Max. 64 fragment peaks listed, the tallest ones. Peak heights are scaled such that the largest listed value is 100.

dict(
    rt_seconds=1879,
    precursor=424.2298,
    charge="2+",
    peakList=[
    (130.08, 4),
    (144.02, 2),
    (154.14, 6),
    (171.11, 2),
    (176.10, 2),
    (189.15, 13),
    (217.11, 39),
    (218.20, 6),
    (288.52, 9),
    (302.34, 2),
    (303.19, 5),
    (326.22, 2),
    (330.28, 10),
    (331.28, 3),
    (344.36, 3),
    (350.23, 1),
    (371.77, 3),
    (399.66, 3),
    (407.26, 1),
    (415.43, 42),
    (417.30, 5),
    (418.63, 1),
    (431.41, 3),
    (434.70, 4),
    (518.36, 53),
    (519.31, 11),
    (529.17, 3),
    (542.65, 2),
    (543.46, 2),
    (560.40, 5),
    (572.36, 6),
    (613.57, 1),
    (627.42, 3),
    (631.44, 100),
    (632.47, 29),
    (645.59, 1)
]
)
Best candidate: SEITELR (confidence 65%)
Neutral mass: 846.445 Da
Peak labels: a2 189.15 | b2 217.11 | a3 302.34 | b3 330.28 | parent-H2O++ 415.43 | y3 417.30 | b4 431.41 | y4 518.36 | y4 13C 519.31 | b5 560.40 | y5 631.44 | y5 13C 632.47

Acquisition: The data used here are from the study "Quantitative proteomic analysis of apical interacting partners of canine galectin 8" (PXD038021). Sample origin: Canis lupus familiaris. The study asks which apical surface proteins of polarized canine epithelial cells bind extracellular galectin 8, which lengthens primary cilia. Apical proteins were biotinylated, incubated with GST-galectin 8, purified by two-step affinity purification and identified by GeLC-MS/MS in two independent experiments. Sample details: treatment: GST-galectin 8 pull-down; extract: apical biotinylation and two-step affinity purification. Enzyme used for proteolysis: trypsin. Recorded with CID fragmentation (instrument: LTQ Orbitrap Elite). MS2 resolution: low (0.5 m/z tolerance).